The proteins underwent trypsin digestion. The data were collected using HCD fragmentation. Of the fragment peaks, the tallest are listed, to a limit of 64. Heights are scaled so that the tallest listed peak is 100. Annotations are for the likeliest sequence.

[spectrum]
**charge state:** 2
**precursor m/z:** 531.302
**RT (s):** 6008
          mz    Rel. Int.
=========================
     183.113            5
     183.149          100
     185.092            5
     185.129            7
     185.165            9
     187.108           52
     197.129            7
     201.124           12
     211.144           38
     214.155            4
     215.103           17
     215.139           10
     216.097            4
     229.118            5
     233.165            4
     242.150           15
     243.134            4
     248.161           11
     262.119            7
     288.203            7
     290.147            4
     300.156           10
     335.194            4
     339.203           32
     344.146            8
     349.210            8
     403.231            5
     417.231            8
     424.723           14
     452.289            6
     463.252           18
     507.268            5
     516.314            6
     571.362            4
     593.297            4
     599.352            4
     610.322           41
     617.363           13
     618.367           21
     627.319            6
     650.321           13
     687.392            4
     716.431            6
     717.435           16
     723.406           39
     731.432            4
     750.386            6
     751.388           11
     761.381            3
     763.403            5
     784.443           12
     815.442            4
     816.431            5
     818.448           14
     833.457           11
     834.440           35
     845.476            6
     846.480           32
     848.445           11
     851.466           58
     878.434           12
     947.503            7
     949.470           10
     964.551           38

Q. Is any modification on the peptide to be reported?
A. Nope.

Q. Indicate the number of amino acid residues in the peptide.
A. Length: 9 residues.

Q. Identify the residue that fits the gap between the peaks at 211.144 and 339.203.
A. gap=128.059; residue=glutamine (Q); residue mass=128.059

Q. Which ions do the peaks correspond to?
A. a2 = 183.149, y7 = 851.466, y5 = 610.322, y6 = 723.406, y8 = 964.551, b2 = 211.144, y7-NH3 = 834.440, b3 = 339.203, y4 = 463.252, internal LQ = 242.150, y2 = 248.161, y7-H2O = 833.457, y3 = 349.210, y7-H2O²⁺ = 417.231, internal FN = 262.119, b4 = 452.289, y5-NH3 = 593.297, internal LQ-CO = 214.155, a5 = 571.362, internal NT = 216.097, b5 = 599.352

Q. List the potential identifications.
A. PLQIFNTTK, probability 0.99
Likely also present: IADIGSDLMK [z=2] - b2 = 185.129, b3 = 300.156, y6 = 650.321, y7 = 763.403, y8 = 878.434, y9 = 949.470